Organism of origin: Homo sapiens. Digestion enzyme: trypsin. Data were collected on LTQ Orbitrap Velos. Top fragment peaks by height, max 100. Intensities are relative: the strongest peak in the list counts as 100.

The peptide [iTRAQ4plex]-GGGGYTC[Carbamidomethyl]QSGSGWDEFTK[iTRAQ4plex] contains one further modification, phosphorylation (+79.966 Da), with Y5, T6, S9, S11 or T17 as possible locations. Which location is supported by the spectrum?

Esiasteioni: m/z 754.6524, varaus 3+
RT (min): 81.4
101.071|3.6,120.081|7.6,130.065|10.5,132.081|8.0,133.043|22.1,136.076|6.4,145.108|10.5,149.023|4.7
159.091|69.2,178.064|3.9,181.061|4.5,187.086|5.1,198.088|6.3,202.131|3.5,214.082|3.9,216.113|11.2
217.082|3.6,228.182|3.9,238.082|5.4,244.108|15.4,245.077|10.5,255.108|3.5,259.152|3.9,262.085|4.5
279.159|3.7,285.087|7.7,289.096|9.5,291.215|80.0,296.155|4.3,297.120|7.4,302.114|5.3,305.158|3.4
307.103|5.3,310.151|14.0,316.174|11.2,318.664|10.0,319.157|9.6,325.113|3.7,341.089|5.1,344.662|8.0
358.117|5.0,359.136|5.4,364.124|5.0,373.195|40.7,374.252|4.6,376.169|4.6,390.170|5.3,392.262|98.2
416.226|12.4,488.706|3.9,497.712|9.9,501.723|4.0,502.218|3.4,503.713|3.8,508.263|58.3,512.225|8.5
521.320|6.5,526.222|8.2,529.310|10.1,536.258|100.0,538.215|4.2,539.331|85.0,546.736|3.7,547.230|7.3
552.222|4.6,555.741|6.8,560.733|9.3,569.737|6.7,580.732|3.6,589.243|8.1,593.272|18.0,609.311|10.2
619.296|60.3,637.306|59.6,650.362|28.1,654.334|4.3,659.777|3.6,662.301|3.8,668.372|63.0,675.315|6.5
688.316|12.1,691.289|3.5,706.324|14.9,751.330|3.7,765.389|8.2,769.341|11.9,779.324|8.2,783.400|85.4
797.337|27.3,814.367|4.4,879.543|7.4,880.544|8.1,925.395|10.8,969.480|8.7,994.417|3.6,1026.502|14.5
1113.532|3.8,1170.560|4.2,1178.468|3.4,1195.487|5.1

The assignment to S9 agrees with y8 at 1113.532 and y9 at 1170.560, while the assignment to S11 does not. The modification must be on S9, not on T6, to fit b6 at 637.306, b7 at 797.337 and b8 at 925.395. ion(s): b5 at 536.258, b6 at 637.306 and b7 at 797.337 | fits: S9 | does not fit: Y5. Site assignment: S9 ([iTRAQ4plex]-GGGGYTC[Carbamidomethyl]QS[Phospho]GSGWDEFTK[iTRAQ4plex]).

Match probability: 0.99
Peak assignments: y1 +K[iTRAQ4plex] at 291.215, y2 +T at 392.262, y3 +F at 539.331, y4 +E at 668.372, y5 +D at 783.400, y6 +W at 969.480, y7 +G at 1026.502, y8 +S at 1113.532, y9 +G at 1170.560, b1 +[iTRAQ4plex]-G at 202.131, b2 +G at 259.152, b3 +G at 316.174, b4 +G at 373.195, b5 +Y at 536.258, b6 +T at 637.306, b7 +C[Carbamidomethyl] at 797.337, b8 +Q at 925.395, y2-H2O at 374.252, y3-H2O at 521.320, y4-H2O at 650.362, y5-H2O at 765.389, b6-H2O at 619.296, b7-H2O at 779.324, b9-H3PO4 at 994.417, b12-H3PO4 at 1195.487, a5 at 508.263, a6 at 609.311, a7 at 769.341, GW-CO internal at 216.113, DE-CO internal at 217.082, GW internal at 244.108, DE internal at 245.077, TC[Carbamidomethyl] internal at 262.085, C[Carbamidomethyl]Q internal at 289.096, WD internal at 302.114, GWD internal at 359.136, imm(Q) at 101.071, imm(F) at 120.081, imm(C(cam)) at 133.043, imm(Y) at 136.076, imm(W) at 159.091, tag ion at 145.108